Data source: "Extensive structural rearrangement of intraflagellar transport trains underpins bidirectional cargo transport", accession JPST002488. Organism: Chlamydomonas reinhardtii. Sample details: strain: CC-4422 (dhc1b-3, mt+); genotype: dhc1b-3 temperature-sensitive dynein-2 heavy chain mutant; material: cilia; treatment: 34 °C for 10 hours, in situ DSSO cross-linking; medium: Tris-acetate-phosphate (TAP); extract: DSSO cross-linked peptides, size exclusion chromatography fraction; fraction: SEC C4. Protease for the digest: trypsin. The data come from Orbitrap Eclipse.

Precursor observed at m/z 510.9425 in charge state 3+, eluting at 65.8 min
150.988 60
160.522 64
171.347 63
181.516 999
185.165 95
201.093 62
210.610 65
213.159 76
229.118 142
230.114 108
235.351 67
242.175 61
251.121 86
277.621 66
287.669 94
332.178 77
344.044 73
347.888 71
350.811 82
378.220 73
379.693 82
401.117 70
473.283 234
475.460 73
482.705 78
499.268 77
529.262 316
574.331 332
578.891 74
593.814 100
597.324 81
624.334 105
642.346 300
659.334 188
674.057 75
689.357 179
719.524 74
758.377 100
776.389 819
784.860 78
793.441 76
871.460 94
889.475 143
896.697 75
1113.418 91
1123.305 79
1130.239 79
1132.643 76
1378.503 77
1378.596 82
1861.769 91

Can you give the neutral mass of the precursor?
Subtract 1.00728 from the m/z and multiply the result by 3: 1529.806 Da.

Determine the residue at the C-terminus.
Arginine [R].

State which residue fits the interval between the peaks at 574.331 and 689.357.
Measured gap 115.026 versus residue mass 115.027: a match to aspartate (D).

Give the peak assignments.
y4 at 473.283, y5 +T at 574.331, y5(2+) at 287.669, y6 +D at 689.357, y7 +S at 776.389, y8 +L at 889.475, b2 +LD at 229.118, b5 +ATQ at 529.262, b6 +L at 642.346, y7-H2O at 758.377, y7-H2O(2+) at 379.693, y8-H2O at 871.460, b6-H2O at 624.334, internal-TQ at 230.114

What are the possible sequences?
  LDATQLLSDTANLR (99%)

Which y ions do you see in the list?
y4, y5, y6, y7 and y8.